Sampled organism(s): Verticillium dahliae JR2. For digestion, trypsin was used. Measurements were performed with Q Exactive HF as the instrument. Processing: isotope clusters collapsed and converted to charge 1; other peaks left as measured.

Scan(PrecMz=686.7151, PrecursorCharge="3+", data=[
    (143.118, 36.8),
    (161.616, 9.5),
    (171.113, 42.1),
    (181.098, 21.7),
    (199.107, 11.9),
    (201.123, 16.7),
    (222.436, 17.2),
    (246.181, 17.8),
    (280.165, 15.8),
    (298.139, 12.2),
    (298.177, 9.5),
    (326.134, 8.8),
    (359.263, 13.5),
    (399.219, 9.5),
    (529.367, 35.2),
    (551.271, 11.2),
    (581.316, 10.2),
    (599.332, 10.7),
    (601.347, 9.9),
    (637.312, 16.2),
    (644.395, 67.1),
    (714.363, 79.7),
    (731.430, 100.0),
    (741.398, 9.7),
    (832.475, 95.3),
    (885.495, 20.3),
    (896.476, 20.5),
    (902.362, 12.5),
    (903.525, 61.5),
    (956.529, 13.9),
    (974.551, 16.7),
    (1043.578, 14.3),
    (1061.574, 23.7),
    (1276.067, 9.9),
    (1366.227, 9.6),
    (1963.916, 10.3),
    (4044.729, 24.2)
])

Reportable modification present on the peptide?
Yes, it carries deamidation on N16.

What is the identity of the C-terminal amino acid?
The residue is lysine (K).

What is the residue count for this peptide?
Number of residues: 21.

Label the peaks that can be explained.
143.118: a2
171.113: b2
181.098: int PT-H2O
199.107: int PT
201.123: int TV
246.181: y2
280.165: int PTV-H2O
298.177: int PTV
359.263: y3
529.367: y5
644.395: y6
731.430: y7
832.475: y8
885.495: y9-H2O
903.525: y9
956.529: y10-H2O
974.551: y10
1043.578: y11-H2O
1061.574: y11

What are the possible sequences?
- VAPTVSTLDLSAATSN[Deamidated]GLLVK: 99%

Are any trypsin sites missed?
No, none.

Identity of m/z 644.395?
m/z 644.395: y6, the last 6 residues (NGLLVK), charge 1+.